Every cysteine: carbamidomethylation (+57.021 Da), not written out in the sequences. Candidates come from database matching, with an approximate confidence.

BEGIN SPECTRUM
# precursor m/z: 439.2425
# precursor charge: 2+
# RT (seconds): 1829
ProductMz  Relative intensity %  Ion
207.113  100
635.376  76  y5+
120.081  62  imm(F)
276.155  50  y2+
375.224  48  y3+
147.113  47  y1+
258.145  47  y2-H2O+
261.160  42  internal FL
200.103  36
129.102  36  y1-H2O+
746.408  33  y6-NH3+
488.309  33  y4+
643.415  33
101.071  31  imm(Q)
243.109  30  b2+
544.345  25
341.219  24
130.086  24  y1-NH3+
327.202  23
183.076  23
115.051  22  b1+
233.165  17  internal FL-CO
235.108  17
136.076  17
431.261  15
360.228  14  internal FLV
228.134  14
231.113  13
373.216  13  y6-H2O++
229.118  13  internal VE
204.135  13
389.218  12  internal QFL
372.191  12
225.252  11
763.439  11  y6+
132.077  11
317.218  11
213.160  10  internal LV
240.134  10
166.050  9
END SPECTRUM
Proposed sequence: [+43.0058]-AQFLVEK
Posterior probability: 90%
Formula: C40H64N10O12
Precursor mass error: -0.1 ppm
Matched intensity: 62%
Bond coverage: 6 of 6
Neutral mass: 876.470 Da
Residues whose order the peaks leave open: none

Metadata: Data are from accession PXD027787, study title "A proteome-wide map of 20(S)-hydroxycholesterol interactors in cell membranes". The sample was taken from Mus musculus. A biotinylated, photoreactive chemoproteomics probe mimicking the osteogenic oxysterol 20(S)-hydroxycholesterol was used to map its protein interactors in membranes of living mouse fibroblasts. Probe pulldowns with competition by 20(S)-hydroxycholesterol and related sterols were quantified by TMT multiplexing or label-free analysis. The sample: strain: NIH3T3; material: cell lysate; extract: biotinylated 20(S)-hydroxycholesterol probe pulldown. Peptides were produced with trypsin as the protease. Fragmentation mode: HCD.